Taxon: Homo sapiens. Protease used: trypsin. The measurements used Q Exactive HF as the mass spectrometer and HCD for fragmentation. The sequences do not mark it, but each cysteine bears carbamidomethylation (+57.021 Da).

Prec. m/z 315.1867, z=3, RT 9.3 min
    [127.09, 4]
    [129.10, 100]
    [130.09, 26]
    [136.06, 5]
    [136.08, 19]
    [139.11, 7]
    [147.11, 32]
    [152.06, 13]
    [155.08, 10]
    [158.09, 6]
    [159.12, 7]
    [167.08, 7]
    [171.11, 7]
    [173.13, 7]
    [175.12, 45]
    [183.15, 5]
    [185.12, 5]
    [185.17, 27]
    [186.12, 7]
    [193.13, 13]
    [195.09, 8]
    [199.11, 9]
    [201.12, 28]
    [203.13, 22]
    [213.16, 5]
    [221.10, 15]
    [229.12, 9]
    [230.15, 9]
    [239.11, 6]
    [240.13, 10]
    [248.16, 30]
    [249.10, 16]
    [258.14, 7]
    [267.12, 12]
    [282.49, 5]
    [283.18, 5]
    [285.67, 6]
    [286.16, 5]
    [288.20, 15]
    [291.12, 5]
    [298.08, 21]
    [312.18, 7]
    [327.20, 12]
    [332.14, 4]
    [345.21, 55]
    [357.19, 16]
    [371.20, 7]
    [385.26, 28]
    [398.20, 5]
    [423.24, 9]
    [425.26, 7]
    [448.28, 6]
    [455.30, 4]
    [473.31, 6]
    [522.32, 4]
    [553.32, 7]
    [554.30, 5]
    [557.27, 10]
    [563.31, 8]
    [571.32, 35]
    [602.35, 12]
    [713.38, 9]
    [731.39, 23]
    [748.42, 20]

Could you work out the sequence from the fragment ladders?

For precursor m/z 315.1867 and charge 3+: neutral mass 942.538 Da.

y series, read from the C-terminus, beginning at water plus a proton (19.018):
y1 147.11: +128.09 = K
y2 248.16: +101.05 = T
y3 345.21: +97.05 = P
y4 473.31: +128.10 = K
y5 602.35: +129.04 = E
y6 731.39: +129.04 = E
Remaining mass between the last y ion and MH+: 212.16 = perhaps L/I + V (order unknown)

What the steps support is <gap 212.16>EEKPTK; they leave the rest open.

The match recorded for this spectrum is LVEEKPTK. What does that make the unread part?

The gap of 212.16 is LV, calculated 212.152.
Total: 942.539 Da calculated, 942.538 Da from the precursor.

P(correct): 0.99
Marked peaks: 129.10 -> y1-H2O+; 130.09 -> y1-NH3+; 147.11 -> y1+; 185.17 -> a2+; 213.16 -> b2+; 230.15 -> y2-H2O+; 248.16 -> y2+; 327.20 -> y3-H2O+; 345.21 -> y3+; 357.19 -> y6-H2O++; 455.30 -> y4-H2O+; 473.31 -> y4+; 602.35 -> y5+; 713.38 -> y6-H2O+; 731.39 -> y6+